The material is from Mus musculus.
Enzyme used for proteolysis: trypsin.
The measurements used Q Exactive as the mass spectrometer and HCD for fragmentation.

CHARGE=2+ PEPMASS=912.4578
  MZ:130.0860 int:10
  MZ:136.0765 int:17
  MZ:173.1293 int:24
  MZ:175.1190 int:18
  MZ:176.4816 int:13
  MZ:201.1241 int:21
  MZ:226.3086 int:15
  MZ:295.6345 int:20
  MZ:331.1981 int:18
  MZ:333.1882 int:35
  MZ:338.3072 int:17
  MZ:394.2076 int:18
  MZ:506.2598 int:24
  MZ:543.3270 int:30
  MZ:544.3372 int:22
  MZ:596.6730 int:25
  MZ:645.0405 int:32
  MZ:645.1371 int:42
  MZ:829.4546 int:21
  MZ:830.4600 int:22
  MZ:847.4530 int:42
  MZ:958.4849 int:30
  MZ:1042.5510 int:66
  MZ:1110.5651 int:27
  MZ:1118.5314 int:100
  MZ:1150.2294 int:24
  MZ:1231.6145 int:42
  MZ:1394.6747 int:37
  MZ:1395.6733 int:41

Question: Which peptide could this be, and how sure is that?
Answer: SLAGTYIC[Carbamidomethyl]EATNPIGTR
Confidence: secure

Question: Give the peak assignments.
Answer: 1118.5314 = y10, 1231.6145 = y11, 1395.6733 = y12+i, 1394.6747 = y12, 333.1882 = y3, 543.3270 = y5, 173.1293 = a2, 830.4600 = y8+i, 201.1241 = b2, 829.4546 = y8, 175.1190 = y1, 136.0765 = imm(Y)

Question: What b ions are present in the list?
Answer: b2.